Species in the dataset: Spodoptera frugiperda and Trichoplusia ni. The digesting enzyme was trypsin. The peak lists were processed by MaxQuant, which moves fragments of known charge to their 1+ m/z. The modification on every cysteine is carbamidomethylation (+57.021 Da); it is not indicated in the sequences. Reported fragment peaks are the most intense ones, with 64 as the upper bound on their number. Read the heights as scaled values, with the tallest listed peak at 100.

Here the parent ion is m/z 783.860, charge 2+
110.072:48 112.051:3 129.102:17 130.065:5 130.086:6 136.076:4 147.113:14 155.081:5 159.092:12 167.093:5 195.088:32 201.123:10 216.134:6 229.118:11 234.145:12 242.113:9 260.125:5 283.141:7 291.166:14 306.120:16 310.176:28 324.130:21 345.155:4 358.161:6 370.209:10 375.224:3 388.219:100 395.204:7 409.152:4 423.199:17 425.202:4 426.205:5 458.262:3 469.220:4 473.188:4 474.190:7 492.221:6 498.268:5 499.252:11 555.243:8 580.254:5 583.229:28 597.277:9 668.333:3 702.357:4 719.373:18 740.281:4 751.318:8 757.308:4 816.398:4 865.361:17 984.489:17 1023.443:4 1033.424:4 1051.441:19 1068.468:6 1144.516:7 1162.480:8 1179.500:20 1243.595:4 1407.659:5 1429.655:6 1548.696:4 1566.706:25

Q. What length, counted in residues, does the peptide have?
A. 14 amino acid residues.

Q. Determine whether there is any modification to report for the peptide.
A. None to report.

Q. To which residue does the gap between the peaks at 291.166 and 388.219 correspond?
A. The residue matching the gap of 97.053 is proline (P), residue mass 97.053.

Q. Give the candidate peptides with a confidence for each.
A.
* HGEVCPANWQPGSK, probability 99%

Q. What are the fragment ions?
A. 147.113 = y1, 234.145 = y2, 291.166 = y3, 388.219 = y4, 702.357 = y6, 816.398 = y7, 984.489 = y9, 1144.516 = y10, 1243.595 = y11, 1429.655 = y13, 195.088 = b2, 324.130 = b3, 423.199 = b4, 583.229 = b5, 751.318 = b7, 865.361 = b8, 1051.441 = b9, 1179.500 = b10, 129.102 = y1-H2O, 130.086 = y1-NH3, 216.134 = y2-H2O, 370.209 = y4-H2O, 498.268 = y5-H2O, 499.252 = y5-NH3, 306.120 = b3-H2O, 1033.424 = b9-H2O, 1162.480 = b10-NH3, 167.093 = a2, 395.204 = a4, 1023.443 = a9, 1566.706 = p, 155.081 = int PG, 201.123 = int EV-CO, 229.118 = int EV, 242.113 = int PGS, 283.141 = int PAN, 469.220 = int PANW, 597.277 = int PANWQ, 110.072 = Imm-H, 159.092 = Imm-W

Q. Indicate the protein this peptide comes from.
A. thioredoxin-dependent peroxiredoxin (SFRICE_011143, A0A2H1VCM4, Spodoptera frugiperda), residues 323 to 336; it is shared, with other genes numbering 1.